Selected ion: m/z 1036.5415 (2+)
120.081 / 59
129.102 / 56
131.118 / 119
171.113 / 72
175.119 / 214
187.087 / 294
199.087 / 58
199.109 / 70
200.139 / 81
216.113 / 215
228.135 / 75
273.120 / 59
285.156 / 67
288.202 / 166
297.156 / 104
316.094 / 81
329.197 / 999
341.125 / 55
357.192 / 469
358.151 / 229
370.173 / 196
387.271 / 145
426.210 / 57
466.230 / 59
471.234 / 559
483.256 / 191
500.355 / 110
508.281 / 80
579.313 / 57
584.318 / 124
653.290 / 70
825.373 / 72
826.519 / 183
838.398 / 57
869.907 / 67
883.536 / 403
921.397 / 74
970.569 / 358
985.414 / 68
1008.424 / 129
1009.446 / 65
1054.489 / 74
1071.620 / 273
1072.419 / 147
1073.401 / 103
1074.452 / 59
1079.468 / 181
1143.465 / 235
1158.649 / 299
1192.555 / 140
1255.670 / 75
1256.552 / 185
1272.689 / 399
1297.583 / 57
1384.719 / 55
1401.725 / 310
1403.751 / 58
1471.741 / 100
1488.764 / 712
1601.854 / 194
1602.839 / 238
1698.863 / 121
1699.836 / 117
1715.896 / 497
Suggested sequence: (cam)-IWNLSENSTSGPTQLVLR - 0.80; or anything else - 0.20
Fragment ions: 175.119 = y1; 288.202 = y2; 387.271 = y3; 500.355 = y4; 826.519 = y7; 883.536 = y8; 970.569 = y9; 1071.620 = y10; 1158.649 = y11; 1272.689 = y12; 1401.725 = y13; 1488.764 = y14; 1601.854 = y15; 1715.896 = y16; 171.113 = b1; 357.192 = b2; 471.234 = b3; 584.318 = b4; 1255.670 = y12-NH3; 1384.719 = y13-NH3; 1471.741 = y14-NH3; 1698.863 = y16-NH3; 329.197 = a2; 199.109 = PT internal; 200.139 = NL-CO internal; 228.135 = NL internal

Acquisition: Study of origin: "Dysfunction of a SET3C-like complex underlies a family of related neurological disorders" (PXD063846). The biological material was derived from Mus musculus. Conditions of this sample: strain: Flp-In T-REx 293; material: cells; genotype: TBLR1 knockout; treatment: bait: wild-type TBLR1-mCherry. Digestion: trypsin. Fragmented by HCD.